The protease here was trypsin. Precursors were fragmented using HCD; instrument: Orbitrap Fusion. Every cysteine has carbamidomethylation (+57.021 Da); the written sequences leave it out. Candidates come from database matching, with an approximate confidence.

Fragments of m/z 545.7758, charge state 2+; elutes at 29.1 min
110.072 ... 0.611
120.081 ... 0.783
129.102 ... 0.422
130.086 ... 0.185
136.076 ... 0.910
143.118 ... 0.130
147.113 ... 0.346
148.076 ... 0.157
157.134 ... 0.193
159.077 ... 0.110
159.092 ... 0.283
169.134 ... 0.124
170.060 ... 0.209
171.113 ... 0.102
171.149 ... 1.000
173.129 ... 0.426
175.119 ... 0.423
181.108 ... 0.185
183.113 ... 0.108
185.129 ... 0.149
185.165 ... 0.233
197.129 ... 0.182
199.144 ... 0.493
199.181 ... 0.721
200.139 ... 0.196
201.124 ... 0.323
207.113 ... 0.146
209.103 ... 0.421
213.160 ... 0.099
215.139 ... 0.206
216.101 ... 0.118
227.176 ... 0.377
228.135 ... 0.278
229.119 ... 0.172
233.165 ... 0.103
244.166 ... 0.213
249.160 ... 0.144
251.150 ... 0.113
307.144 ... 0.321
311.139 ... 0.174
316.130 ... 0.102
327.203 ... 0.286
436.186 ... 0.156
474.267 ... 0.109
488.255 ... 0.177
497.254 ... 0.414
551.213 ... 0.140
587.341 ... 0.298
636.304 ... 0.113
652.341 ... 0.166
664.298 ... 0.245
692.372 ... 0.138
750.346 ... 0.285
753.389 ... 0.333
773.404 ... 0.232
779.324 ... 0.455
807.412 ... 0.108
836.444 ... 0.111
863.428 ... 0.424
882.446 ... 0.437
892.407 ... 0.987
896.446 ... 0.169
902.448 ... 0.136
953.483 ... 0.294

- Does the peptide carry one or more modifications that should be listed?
  No, nothing to report.

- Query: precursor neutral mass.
  Result 1089.537 Da; calc: (m/z − 1.00728) × 2.

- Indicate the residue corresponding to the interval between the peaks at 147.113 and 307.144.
  It works out to 160.031, which fits cysteine (C) with carbamidomethylation (residue mass 160.031).

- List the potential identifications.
  VVIDIDECK
ID confidence: high

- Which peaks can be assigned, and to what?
  129.102: y1-H2O
130.086: y1-NH3
147.113: y1
171.149: a2
199.144: b2
307.144: y2
436.186: y3
551.213: y4
664.298: y5
779.324: y6
892.407: y7

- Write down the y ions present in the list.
  y1, y2, y3, y4, y5, y6 and y7.